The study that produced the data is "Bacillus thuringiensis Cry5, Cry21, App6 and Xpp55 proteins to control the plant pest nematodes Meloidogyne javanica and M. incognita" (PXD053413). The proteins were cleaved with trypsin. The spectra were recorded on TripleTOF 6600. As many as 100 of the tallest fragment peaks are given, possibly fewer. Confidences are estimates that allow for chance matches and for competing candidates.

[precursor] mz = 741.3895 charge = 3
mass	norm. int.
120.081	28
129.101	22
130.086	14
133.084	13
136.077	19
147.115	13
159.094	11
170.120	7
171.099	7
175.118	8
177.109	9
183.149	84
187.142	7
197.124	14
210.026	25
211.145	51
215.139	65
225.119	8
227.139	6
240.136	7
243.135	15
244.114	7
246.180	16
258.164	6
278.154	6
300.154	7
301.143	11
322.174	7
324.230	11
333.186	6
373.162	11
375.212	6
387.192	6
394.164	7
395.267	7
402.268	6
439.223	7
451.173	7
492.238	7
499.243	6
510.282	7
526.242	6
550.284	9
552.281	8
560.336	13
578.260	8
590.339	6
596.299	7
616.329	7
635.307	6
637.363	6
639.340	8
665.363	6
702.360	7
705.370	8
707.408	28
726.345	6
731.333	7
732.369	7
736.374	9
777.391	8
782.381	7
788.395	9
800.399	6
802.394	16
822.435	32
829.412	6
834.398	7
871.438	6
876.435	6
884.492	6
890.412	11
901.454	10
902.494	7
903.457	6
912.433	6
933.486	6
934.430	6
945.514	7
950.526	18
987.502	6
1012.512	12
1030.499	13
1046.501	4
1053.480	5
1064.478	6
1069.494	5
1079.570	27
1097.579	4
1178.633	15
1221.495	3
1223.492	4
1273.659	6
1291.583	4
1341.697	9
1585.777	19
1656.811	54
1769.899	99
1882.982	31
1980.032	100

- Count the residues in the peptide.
  20 amino acid residues.

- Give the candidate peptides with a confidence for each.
  1) EIPIIADEYVEKDFGTGVVK: 99%

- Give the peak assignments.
  147.115: y1
246.180: y2
402.268: y4
560.336: y6
707.408: y7
822.435: y8
950.526: y9
1079.570: y10
1178.633: y11
1341.697: y12
1585.777: y14
1656.811: y15
1769.899: y16
1882.982: y17
1980.032: y18
243.135: b2
129.101: y1-H2O
130.086: y1-NH3
876.435: y16-H2O++
322.174: b3-H2O
215.139: a2
183.149: int. IP-CO
211.145: int. IP
300.154: int. IAD
324.230: int. IPI
395.267: int. PIIA
120.081: Imm-F
136.077: Imm-Y

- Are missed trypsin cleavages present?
  1 missed: after K12.

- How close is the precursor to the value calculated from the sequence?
  Calculation gives m/z 741.3912, hence an error of -2.3 ppm.